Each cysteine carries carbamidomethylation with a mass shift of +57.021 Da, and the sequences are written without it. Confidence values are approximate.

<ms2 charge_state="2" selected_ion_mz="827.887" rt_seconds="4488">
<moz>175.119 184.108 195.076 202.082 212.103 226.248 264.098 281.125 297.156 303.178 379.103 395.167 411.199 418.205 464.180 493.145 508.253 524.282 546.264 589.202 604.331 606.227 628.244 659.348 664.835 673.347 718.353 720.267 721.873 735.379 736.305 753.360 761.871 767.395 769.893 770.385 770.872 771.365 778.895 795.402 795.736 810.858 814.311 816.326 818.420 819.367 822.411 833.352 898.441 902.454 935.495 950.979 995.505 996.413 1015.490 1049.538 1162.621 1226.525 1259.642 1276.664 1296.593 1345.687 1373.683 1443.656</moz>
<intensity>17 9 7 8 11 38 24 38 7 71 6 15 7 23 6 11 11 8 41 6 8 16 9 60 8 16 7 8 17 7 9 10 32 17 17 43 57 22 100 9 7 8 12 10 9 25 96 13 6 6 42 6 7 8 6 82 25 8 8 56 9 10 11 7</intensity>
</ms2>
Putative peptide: NPS[+79.9663]NLNLYLQDQR
Confidence: 99%
Modifications: phosphorylation on S3; Bond coverage: 11 of 12; Measured neutral mass: 1653.759 Da; Stretches of unproven order: N1-P2
Peak assignments: [(778.895, "precursor-H3PO4²⁺"), (822.411, "y6"), (1049.538, "y8"), (303.178, "y2"), (659.348, "y5"), (1276.664, "y10"), (935.495, "y7"), (546.264, "y4"), (281.125, "b3-H3PO4"), (819.367, "precursor-NH3²⁺"), (1162.621, "y9"), (418.205, "y3"), (721.873, "y12-H3PO4²⁺"), (175.119, "y1"), (673.347, "y11-H3PO4²⁺"), (606.227, "b5"), (395.167, "b4-H3PO4"), (833.352, "b7"), (212.103, "b2"), (493.145, "b4"), (508.253, "b5-H3PO4"), (1345.687, "y11-H3PO4"), (816.326, "b7-NH3"), (184.108, "a2"), (996.413, "b8"), (720.267, "b6"), (1259.642, "y10-NH3"), (195.076, "b2-NH3"), (735.379, "b7-H3PO4"), (1443.656, "y11"), (898.441, "b8-H3PO4"), (379.103, "b3"), (589.202, "b5-NH3")]

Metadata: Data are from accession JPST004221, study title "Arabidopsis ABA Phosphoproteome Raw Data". The analysed material came from Arabidopsis thaliana. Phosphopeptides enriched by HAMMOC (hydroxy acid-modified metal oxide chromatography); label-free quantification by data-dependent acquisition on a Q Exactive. Experimental condition: strain: Col-0; genotype: wild type; material: shoot; treatment: abscisic acid (ABA); dose: 50 µM; time: 90 min; extract: phosphopeptide enrichment (HAMMOC). Enzyme used for proteolysis: trypsin. MS2 spectra: HCD, acquired on Q Exactive.